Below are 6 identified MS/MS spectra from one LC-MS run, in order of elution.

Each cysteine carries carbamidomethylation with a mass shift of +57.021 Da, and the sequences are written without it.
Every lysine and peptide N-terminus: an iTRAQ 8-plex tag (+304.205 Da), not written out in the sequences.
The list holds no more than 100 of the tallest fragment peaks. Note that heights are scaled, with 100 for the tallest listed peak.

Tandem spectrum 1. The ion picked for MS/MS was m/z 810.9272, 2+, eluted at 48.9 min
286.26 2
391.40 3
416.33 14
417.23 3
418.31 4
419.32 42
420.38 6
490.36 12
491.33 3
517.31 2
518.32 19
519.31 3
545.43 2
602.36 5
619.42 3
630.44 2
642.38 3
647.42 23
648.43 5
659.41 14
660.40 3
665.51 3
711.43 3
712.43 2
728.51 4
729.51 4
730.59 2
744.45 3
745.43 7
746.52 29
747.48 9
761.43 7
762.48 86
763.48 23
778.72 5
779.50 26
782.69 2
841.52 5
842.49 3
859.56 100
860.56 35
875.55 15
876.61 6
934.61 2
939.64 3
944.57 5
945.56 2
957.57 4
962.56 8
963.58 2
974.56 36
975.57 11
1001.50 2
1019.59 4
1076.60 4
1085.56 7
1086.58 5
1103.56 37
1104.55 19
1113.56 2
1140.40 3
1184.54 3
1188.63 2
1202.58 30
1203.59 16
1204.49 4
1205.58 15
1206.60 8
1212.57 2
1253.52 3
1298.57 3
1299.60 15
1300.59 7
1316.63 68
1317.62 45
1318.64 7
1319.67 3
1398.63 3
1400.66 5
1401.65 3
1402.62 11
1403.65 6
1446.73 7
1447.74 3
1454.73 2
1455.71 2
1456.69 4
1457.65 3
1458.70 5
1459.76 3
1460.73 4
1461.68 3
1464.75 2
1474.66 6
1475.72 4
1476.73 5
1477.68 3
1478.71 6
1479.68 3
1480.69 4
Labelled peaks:
859.56  y8
762.48  b4
419.32  b1
1103.56  y10
974.56  y9
860.56  y8 iso1
1202.58  y11
746.52  y7
647.42  b3
763.48  b4 iso1
518.32  b2
1104.55  y10 iso1
1203.59  y11 iso1
1205.58  b9
875.55  b5
659.41  y6
416.33  y3
490.36  a2
975.57  y9 iso1
747.48  y7 iso1
962.56  b6
1206.60  b9 iso1
1446.73  b11
1085.56  y10-H2O
745.43  b4-NH3
420.38  b1 iso1
876.61  b5 iso1
602.36  y5
648.43  b3 iso1
944.57  b6-H2O
841.52  y8-H2O
1076.60  b8
1019.59  b7
957.57  y9-NH3
728.51  y7-H2O
1447.74  b11 iso1
619.42  a3
519.31  b2 iso1
660.40  y6 iso1
391.40  a1
744.45  b4-H2O
642.38  y6-NH3
417.23  y3 iso1
963.58  b6 iso1
545.43  y4
630.44  b3-NH3
1001.50  b7-H2O
1188.63  b9-NH3
934.61  a6
286.26  y2-NH3
Assignment: NVEDLSGGELQR [firm, 99%]
Elemental formula: C60[13C]7H113N20[15N]O25
Intensity explained: 68%
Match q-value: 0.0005

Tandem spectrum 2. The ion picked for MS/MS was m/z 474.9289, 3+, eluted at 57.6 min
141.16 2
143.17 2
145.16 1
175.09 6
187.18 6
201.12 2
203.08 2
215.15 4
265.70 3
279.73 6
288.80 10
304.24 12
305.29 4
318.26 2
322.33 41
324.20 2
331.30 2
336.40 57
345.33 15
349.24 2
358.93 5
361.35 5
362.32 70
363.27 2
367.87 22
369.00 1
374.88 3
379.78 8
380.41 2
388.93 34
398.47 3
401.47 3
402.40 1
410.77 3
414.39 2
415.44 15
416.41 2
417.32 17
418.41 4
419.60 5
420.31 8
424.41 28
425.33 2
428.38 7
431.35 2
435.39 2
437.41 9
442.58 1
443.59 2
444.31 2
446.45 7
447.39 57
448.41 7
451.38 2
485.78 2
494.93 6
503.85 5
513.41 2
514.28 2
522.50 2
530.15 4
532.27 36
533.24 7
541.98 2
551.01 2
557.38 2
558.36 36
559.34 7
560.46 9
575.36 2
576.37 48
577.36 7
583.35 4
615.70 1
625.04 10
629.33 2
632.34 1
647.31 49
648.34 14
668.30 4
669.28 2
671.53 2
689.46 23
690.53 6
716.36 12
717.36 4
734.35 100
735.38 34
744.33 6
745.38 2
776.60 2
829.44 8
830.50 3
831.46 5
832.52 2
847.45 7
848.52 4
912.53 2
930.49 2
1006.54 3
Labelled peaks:
734.35  y6
362.32  b1
447.39  a2
647.31  y5
576.37  b3
558.36  b3-H2O
532.27  y4
735.38  y6 iso1
388.93  b5(2+)
424.41  y7(2+)
689.46  b4
367.87  y6(2+)
417.32  y3
345.33  b4(2+)
415.44  y7-H2O(2+)
648.34  y5 iso1
716.36  y6-H2O
304.24  y2
625.04  b9(2+)
288.80  b3(2+)
437.41  b6-H2O(2+)
560.46  b8(2+)
379.78  b5-H2O(2+)
829.44  y7-H2O
533.24  y4 iso1
446.45  b6(2+)
577.36  b3 iso1
559.34  b3-H2O iso1
847.45  y7
175.09  y1
690.53  b4 iso1
503.85  b7(2+)
418.41  y3 iso1
848.52  y7 iso1
1006.54  b7
830.50  y7-H2O iso1
930.49  y8-H2O
671.53  b4-H2O
363.27  b1 iso1
Assignment: GLTLSDDLER [firm, 99%]
Elemental formula: C53[13C]7H103N16[15N]O22
Intensity explained: 74%
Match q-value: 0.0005

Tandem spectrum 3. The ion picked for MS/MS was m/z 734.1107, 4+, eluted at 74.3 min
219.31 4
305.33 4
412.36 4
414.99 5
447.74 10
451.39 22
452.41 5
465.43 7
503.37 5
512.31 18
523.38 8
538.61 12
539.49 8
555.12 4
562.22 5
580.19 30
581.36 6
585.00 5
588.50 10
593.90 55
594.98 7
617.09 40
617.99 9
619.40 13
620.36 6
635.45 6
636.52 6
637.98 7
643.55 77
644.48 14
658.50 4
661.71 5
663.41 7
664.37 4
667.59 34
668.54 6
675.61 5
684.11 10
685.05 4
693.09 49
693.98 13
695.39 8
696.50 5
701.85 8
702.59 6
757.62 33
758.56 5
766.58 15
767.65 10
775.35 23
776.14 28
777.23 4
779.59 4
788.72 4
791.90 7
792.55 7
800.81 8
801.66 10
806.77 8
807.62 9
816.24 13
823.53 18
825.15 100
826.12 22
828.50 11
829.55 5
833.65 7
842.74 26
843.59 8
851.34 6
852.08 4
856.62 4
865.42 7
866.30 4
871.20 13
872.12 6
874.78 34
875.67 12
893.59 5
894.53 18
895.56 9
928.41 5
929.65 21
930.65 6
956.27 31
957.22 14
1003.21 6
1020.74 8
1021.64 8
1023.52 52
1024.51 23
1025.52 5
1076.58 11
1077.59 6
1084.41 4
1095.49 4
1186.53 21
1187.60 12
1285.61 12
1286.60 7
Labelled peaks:
693.09  b10(2+)
617.09  y8(2+)
667.59  y9(2+)
757.62  b11(2+)
580.19  y2
842.74  b13-H2O(2+)
775.35  y11(2+)
451.39  y1
929.65  y5 or b15(2+)
766.58  y11-H2O(2+)
871.20  b14-H2O(2+)
828.50  y4
1076.58  y6
684.11  b10-H2O(2+)
588.50  y7(2+)
663.41  b3
1077.59  y6 iso1
581.36  y2 iso1
635.45  a3
1003.21  b16(2+)
829.55  y4 iso1
452.41  y1 iso1
Assignment: WGDAGAEYVMESTGVFTTM[+15.9949]EK [firm, 98%]
Elemental formula: C115[13C]14H197N29[15N]2O42S2
Intensity explained: 29%
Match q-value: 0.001

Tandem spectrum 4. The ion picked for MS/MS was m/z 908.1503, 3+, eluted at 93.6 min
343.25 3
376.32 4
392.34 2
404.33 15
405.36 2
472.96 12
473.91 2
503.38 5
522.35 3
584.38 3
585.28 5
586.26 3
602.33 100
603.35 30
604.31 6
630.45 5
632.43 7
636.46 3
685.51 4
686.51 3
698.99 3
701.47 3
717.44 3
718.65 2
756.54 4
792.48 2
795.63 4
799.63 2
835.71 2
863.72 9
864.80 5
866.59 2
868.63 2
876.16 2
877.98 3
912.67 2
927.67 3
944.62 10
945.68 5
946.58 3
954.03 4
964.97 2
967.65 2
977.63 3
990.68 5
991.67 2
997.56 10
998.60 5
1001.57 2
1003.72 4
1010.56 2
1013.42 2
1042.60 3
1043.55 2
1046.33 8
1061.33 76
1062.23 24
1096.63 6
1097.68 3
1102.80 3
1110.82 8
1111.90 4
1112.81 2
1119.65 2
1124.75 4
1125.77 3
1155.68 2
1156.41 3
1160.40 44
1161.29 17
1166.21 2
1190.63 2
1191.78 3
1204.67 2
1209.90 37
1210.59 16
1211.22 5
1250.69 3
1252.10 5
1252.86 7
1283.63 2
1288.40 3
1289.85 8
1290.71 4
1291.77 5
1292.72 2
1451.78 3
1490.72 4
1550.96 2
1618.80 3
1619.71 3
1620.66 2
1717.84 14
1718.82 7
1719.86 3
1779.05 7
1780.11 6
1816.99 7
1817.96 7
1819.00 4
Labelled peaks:
602.33  y5
1061.33  b16(2+)
1160.40  y20(2+)
1209.90  b8
603.35  y5 iso1
404.33  b1
472.96  y8(2+)
944.62  y8
997.56  b6
863.72  y15(2+)
1046.33  y18(2+)
632.43  b3
1779.05  b13
1780.11  b13 iso1
1096.63  b7
585.28  y5-NH3
998.60  b6 iso1
503.38  b2
945.68  y8 iso1
376.32  a1
1003.72  b15(2+)
795.63  b4
584.38  y5-H2O
636.46  y11(2+)
1097.68  b7 iso1
1191.78  b8-H2O
586.26  y5-NH3 iso1
1451.78  b10
405.36  b1 iso1
1166.21  b18(2+)
1550.96  b11
392.34  y3
Assignment: VVEYSDVILEVLDARDPLGCR [firm, 99%]
Elemental formula: C112[13C]7H196N31[15N]O38S
Intensity explained: 60%
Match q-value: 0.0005

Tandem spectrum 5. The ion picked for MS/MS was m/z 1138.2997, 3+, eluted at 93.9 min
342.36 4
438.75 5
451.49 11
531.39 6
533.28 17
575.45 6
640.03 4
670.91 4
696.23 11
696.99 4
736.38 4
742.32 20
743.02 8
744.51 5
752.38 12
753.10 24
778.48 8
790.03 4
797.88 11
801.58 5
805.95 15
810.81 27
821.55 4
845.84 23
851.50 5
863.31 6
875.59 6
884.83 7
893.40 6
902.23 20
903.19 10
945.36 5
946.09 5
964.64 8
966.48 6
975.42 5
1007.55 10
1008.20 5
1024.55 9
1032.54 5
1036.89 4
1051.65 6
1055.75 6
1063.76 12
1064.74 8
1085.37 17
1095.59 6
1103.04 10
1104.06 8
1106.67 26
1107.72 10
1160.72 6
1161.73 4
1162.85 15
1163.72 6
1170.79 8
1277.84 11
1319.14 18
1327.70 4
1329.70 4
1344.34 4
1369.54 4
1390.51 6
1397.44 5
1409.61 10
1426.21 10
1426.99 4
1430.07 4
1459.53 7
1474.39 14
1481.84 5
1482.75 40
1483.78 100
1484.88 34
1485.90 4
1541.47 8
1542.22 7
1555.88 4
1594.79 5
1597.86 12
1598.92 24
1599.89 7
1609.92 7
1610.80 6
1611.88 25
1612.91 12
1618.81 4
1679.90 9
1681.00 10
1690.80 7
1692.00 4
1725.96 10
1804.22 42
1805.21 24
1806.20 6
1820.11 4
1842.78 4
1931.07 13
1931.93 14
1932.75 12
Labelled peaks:
1482.75  y10
845.84  b14(2+)
902.23  b15(2+)
742.32  y10(2+)
533.28  y2-NH3
1162.85  b9
805.95  y11(2+)
1931.93  b16 iso1
1931.07  b16
1063.76  b8
1277.84  b10
696.23  b11(2+)
451.49  y1
1170.79  b20-H2O(2+)
1064.74  b8 iso1
778.48  y4
964.64  b7
875.59  b6-H2O
1055.75  y6
1163.72  b9 iso1
1481.84  b25(2+)
1618.81  b13
Assignment: TISSSLAVVDLIDAIQPGCINYDLVK [good, 90%]
Elemental formula: C138[13C]14H254N36[15N]2O47S
Intensity explained: 26%
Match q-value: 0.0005

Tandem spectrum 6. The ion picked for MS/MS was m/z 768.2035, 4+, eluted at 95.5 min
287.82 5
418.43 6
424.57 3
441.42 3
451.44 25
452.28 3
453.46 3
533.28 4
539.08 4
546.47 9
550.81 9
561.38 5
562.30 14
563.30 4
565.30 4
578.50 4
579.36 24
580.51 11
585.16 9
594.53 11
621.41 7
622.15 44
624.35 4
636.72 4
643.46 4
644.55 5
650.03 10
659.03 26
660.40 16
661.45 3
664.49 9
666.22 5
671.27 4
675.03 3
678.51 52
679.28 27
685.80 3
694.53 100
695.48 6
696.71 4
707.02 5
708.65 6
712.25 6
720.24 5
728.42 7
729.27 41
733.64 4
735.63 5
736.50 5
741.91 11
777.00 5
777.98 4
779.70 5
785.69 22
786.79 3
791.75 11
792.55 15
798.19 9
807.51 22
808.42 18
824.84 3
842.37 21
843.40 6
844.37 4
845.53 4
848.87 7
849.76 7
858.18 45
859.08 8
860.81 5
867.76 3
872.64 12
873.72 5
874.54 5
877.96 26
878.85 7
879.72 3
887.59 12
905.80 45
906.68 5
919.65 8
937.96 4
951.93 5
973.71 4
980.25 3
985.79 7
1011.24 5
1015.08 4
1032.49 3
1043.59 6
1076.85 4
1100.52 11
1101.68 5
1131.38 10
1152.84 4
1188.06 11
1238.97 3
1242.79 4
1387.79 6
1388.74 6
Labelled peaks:
694.53  b10(2+)
678.51  y3
858.18  b13(2+)
905.80  b14-H2O(2+)
622.15  y8(2+)
729.27  y10(2+)
659.03  b9(2+)
877.96  y13(2+)
451.44  y1
579.36  y2
807.51  b12(2+)
785.69  y11(2+)
842.37  y12(2+)
660.40  b3
872.64  b5
791.75  y4
594.53  b8(2+)
580.51  y2 iso1
741.91  b11-H2O(2+)
1131.38  b18-H2O(2+)
546.47  b2
919.65  y5
418.43  b1
1387.79  b10
1388.74  b10 iso1
873.72  b5 iso1
1242.79  y8
452.28  y1 iso1
661.45  b3 iso1
Assignment: LQNPDLDSEALLTLPLLQLVQK [firm, 99%]
Elemental formula: C125[13C]14H237N33[15N]2O41
Intensity explained: 60%
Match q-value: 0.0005

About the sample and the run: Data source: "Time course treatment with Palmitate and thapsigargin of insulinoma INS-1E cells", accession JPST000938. Sample: Rattus rattus. Experimental condition: material: INS-1E insulinoma cells; strain: INS-1E. Digest: trypsin. Acquisition details: instrument LTQ Orbitrap Velos, fragmentation CID. The fragment scans are low resolution (about ±0.5 m/z).